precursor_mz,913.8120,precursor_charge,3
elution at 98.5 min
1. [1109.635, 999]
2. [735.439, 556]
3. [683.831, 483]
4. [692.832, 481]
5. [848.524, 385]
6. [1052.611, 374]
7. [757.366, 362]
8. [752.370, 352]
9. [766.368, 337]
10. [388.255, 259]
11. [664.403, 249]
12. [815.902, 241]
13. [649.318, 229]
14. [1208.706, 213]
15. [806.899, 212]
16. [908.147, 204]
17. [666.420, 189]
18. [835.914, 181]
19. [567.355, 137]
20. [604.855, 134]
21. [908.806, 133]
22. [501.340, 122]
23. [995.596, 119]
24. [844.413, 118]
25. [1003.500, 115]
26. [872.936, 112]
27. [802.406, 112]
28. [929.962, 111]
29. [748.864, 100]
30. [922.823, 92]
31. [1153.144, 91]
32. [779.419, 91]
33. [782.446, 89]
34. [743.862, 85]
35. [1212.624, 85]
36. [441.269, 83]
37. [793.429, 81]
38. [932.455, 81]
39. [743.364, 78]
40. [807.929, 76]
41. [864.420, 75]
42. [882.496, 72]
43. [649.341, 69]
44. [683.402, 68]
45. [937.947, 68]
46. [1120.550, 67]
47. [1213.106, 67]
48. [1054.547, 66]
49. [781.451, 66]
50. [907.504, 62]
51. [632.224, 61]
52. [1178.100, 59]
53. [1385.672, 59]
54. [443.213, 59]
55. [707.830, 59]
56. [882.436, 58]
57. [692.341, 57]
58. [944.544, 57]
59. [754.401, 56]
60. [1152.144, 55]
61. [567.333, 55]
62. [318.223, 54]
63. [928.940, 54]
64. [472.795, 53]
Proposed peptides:
#1 KPLDIVDTN(+0.98)GAGDSFVGGFLAYLALGK | 95%
Chemical formula: C126H195N29O39 | Monoisotopic mass: 2738.4167 Da | Precursor mass error: -0.9 ppm | Bond coverage: 18 of 26 | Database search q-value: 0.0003
What each peak is:
388.255	y_4
441.269	int LDIV
443.213	int DIVD
501.340	y_5
567.355	b_5
604.855	y_12^2
649.318	b_13^2
664.403	y_6
666.420	b_6
683.831	b_14-H2O^2
692.832	b_14^2
735.439	y_7
757.366	b_15-H2O^2
766.368	b_15^2
779.419	y_15^2
781.451	b_7
806.899	b_16-H2O^2
807.929	y_16^2
815.902	b_16^2
844.413	b_17^2
848.524	y_8
882.496	b_8
937.947	b_19-NH3^2
995.596	y_9
1052.611	y_10
1054.547	b_10
1109.635	y_11
1208.706	y_12

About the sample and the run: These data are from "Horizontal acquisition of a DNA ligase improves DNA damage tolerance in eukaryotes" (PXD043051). Organism(s): Adineta vaga. Experimental condition: material: whole animal soluble protein extract. enzyme=trypsin. Acquisition instrument: timsTOF Pro.